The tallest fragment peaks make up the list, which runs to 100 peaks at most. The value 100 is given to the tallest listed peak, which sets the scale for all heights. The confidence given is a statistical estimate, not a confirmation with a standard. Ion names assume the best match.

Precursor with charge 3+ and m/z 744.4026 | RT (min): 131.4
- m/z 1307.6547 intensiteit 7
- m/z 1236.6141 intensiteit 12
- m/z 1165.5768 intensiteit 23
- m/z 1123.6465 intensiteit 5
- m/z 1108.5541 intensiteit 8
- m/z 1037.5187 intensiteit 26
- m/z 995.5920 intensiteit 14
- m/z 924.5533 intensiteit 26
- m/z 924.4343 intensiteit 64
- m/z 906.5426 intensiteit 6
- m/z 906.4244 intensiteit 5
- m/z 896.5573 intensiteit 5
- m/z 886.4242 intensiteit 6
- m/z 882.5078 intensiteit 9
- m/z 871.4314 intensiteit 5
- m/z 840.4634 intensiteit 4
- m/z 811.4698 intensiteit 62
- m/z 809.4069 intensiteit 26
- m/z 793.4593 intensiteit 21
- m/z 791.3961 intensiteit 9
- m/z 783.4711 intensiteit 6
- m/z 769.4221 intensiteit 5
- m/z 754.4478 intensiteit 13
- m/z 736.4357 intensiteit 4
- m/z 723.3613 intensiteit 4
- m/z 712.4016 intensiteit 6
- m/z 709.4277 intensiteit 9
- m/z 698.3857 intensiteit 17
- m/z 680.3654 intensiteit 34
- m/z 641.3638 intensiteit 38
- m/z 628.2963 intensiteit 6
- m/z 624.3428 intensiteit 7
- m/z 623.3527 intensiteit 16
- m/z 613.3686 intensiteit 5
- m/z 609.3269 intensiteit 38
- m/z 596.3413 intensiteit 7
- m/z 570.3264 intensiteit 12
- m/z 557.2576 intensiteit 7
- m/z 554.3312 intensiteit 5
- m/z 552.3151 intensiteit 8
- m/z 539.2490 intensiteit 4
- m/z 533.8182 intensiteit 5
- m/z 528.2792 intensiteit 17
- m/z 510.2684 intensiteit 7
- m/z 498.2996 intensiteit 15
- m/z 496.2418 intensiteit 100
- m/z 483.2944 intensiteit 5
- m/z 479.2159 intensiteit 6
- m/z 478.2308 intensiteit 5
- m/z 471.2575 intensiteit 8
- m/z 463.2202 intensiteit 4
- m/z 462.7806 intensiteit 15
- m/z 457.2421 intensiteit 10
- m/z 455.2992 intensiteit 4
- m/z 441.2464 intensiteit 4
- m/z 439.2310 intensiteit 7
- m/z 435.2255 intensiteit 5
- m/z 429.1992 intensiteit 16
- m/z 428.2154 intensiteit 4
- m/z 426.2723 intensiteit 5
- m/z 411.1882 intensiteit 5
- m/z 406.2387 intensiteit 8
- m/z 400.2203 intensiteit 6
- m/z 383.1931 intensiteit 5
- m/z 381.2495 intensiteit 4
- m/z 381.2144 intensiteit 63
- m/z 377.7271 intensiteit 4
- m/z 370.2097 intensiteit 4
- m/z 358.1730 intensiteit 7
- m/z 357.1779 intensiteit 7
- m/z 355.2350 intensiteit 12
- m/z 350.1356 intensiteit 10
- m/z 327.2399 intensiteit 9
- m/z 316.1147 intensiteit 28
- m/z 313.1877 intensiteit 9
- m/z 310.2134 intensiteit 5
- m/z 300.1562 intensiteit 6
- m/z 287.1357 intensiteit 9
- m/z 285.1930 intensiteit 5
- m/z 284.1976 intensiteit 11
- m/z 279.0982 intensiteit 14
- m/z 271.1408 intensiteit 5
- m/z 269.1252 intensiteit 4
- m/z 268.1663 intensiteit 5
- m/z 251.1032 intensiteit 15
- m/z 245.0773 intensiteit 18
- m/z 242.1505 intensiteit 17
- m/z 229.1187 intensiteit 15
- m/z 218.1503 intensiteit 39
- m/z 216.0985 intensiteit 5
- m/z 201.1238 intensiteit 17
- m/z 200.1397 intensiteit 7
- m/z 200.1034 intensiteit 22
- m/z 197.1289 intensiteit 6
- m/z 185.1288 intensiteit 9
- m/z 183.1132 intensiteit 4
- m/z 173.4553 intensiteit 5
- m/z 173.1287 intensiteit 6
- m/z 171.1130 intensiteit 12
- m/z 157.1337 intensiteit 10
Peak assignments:
218.1503,y2+ +AK
381.2144,y3+ +Y
496.2418,y4+ +N[Deamidated]
609.3269,y5+ +I
680.3654,y6+ +A
809.4069,y7+ +E
924.4343,y8+ +D
1037.5187,y9+ +L
1108.5541,y10+ +A
1165.5768,y11+ +G
1236.6141,y12+ +A
1307.6547,y13+ +A
171.1130,b2+ +IG
284.1976,b3+ +I
355.2350,b4+ +A
570.3264,b6+ +SQ
641.3638,b7+ +A
754.4478,b8+ +L
811.4698,b9+ +G
924.5533,b10+ +I
995.5920,b11+ +A
1123.6465,b13+ +AG
200.1397,y2-H2O+
201.1238,y2-NH3+
478.2308,y4-H2O+
479.2159,y4-NH3+
791.3961,y7-H2O+
906.4244,y8-H2O+
552.3151,b6-H2O+
623.3527,b7-H2O+
624.3428,b7-NH3+
736.4357,b8-H2O+
793.4593,b9-H2O+
906.5426,b10-H2O+
327.2399,a4+
613.3686,a7+
783.4711,a9+
896.5573,a10+
157.1337,internal IA-CO
185.1288,internal IA
200.1034,internal QA
216.0985,internal SQ
229.1187,internal LD
242.1505,internal GIA
245.0773,internal DE
251.1032,internal N[Deamidated]Y-CO
269.1252,internal ASQ-H2O
271.1408,internal AAGA
279.0982,internal N[Deamidated]Y
287.1357,internal ASQ
300.1562,internal ALD
313.1877,internal QAL
316.1147,internal DEA
350.1356,internal N[Deamidated]YA
357.1779,internal GALD
358.1730,internal ASQA
370.2097,internal QALG
400.2203,internal IASQ
429.1992,internal ALDE
463.2202,internal AIN[Deamidated]Y
Ranked matches:
1) IGIASQALGIAAGALDEAIN[Deamidated]YAK [98%]
Modified residues: deamidation on N20 | Theoretical neutral mass: 2230.1845 Da

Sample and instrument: Sampled organism(s): Fusobacterium nucleatum subsp. nucleatum ATCC 23726. The peptides come from proteins digested with trypsin. The fragmentation method was HCD, and the measurements were made on Orbitrap Fusion.